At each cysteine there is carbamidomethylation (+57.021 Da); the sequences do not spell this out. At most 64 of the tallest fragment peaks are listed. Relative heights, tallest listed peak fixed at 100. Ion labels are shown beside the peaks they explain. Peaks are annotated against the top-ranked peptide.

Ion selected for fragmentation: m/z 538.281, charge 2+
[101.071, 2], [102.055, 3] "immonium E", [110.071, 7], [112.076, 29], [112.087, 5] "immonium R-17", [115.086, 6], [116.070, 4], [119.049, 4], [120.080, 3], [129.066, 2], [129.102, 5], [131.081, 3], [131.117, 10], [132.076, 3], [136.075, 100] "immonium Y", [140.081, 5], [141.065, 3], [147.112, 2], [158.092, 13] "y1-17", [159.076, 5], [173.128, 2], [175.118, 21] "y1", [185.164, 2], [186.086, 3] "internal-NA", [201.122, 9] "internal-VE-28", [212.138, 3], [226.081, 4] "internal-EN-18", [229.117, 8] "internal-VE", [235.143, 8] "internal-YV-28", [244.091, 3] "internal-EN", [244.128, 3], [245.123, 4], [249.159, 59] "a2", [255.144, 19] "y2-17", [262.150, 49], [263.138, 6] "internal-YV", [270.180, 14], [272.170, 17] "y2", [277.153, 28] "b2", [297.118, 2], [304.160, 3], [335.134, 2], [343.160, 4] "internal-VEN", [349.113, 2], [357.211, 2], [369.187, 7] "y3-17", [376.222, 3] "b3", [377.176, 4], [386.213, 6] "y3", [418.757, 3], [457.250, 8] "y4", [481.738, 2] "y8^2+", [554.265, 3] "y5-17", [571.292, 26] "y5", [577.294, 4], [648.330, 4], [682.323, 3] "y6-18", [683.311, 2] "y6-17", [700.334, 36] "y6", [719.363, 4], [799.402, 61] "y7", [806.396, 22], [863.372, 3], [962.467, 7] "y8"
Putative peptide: LYVENANPR
Confidence: 0.99
Monoisotopic mass: 1074.5458 Da; Explained intensity: 68%; Bond coverage: 8 of 8; Species: Brugia malayi; Order not shown by the fragments: none

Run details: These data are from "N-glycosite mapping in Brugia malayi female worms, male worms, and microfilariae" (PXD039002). The sample is from Brugia malayi. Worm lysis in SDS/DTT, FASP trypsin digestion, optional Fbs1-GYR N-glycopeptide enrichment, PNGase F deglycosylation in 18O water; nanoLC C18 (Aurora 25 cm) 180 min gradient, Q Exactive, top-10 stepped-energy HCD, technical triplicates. Digested with trypsin. Recorded with HCD fragmentation (instrument: Q Exactive).